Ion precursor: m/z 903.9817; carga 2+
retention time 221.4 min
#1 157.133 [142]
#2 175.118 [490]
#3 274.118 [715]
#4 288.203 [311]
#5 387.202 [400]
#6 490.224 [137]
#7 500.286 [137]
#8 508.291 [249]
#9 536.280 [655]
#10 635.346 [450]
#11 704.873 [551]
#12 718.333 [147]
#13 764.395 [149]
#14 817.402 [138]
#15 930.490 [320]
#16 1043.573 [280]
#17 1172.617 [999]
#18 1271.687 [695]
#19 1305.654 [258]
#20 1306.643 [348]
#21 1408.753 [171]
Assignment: VDLAHVEILVLDEADR - firm
Modifications: none
Calculated monoisotopic mass: 1805.9523 Da
Mass error: -1.9 ppm
Share of listed intensity explained: 67%
Bonds covered: 9 of 15
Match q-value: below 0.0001
From protein: ATP-dependent RNA helicase RhlE (rhlE, Q88D48)
Protein positions: 149-164
Labelled peaks: 175.118 (y1); 490.224 (y4); 536.280 (b5); 635.346 (b6); 704.873 (y12++); 718.333 (y6); 764.395 (b7); 817.402 (y7); 930.490 (y8); 1043.573 (y9); 1172.617 (y10); 1271.687 (y11); 1408.753 (y12)

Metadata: The sample under study is from Pseudomonas putida KT2440. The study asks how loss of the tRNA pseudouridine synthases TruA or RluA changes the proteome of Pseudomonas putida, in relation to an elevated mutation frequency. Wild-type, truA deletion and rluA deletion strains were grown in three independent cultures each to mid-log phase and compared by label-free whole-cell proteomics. Experimental condition: strain: PaW85 (KT2440 isogenic); material: whole cells; genotype: rluA deletion; medium: M9 glucose + casamino acids; time: mid-log phase. Proteolytic enzyme: trypsin. The spectra were recorded on LTQ Orbitrap XL.